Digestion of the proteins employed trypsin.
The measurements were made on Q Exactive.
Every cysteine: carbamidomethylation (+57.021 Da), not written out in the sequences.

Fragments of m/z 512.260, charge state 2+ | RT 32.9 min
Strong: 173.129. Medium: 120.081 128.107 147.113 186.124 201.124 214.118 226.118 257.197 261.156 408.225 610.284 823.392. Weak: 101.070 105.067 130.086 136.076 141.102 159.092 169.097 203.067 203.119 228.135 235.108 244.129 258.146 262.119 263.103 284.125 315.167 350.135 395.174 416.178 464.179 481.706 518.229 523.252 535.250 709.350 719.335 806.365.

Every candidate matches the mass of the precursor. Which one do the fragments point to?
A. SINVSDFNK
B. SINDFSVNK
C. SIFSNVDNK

Chosen: A (SINVSDFNK). Looking at matched b and y ions, we get 9 for A, 6 for B and 4 for C.

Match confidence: 99%
Fragment annotation: {"y1": 147.113, "y2": 261.156, "y3": 408.225, "y4": 523.252, "y5": 610.284, "y6": 709.350, "y7": 823.392, "b2": 201.124, "b3": 315.167, "y1-NH3": 130.086, "y2-NH3": 244.129, "y7-NH3": 806.365, "a2": 173.129, "NV-CO internal": 186.124, "SD internal": 203.067, "NV internal": 214.118, "IN internal": 228.135, "DF-CO internal": 235.108, "FN internal": 262.119, "DF internal": 263.103, "SDF internal": 350.135, "NVSD internal": 416.178, "SDFN internal": 464.179, "imm F": 120.081}